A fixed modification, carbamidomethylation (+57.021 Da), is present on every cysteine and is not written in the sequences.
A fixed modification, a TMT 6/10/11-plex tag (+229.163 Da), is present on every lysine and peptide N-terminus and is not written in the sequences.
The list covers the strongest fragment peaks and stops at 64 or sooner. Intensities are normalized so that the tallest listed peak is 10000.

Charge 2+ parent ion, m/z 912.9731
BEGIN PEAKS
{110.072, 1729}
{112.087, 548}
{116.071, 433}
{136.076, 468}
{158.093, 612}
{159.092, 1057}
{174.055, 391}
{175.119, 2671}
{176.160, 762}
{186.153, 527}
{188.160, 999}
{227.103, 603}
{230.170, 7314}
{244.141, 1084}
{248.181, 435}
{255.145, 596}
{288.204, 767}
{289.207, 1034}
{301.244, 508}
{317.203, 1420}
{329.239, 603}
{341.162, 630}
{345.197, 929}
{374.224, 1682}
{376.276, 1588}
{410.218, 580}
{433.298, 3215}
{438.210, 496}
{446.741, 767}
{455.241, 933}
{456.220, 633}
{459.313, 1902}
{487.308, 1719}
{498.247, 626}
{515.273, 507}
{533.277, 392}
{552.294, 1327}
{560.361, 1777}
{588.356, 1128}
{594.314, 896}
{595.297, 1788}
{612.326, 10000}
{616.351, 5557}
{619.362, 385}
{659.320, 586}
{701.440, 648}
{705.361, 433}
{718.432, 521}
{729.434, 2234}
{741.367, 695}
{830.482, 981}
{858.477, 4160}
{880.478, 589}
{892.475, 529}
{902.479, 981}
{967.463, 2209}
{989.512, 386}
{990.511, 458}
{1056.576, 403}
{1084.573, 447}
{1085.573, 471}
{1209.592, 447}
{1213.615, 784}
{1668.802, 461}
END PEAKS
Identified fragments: 112.087 = Imm-R-NH3, 158.093 = y1-NH3, 159.092 = Imm-W, 175.119 = y1, 227.103 = internal EP, 230.170 = whole tag, 289.207 = a1, 317.203 = b1, 341.162 = internal PGW, 374.224 = b2, 438.210 = internal PPGW, 459.313 = a3, 487.308 = b3, 498.247 = y4-NH3, 515.273 = y4, 588.356 = a4, 595.297 = y5-NH3, 612.326 = y5, 616.351 = b4, 701.440 = a5, 729.434 = b5, 741.367 = y6, 830.482 = a6, 858.477 = b6, 967.463 = y8, 1056.576 = a8, 1084.573 = b8, 1085.573 = b8 13C, 1209.592 = y10, 1213.615 = b9
Best match: SGLELEPEEPPGWR (confidence 99%)
Formula: C79[13C]4H126N19[15N]O26
Mass error: +3.3 ppm
Intensity explained: 66%
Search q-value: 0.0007
From protein: Rho guanine nucleotide exchange factor 1 (Arhgef1, Q61210)
Residues: 385-398
Organism: Mus musculus
Observed mass: 1823.932 Da

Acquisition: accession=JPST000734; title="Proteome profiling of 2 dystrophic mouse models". The sample was prepared from Mus musculus. Conditions of this sample: strain: C57BL/6 background; material: tibialis anterior muscle; health: mixed: healthy and Duchenne muscular dystrophy models; time: 16 weeks of age; multiplexed genotypes: wild type, mdx, mdx52 (3 mice each); fraction: IEF fraction 28. The peptides result from digestion with trypsin. Setup: Q Exactive, HCD.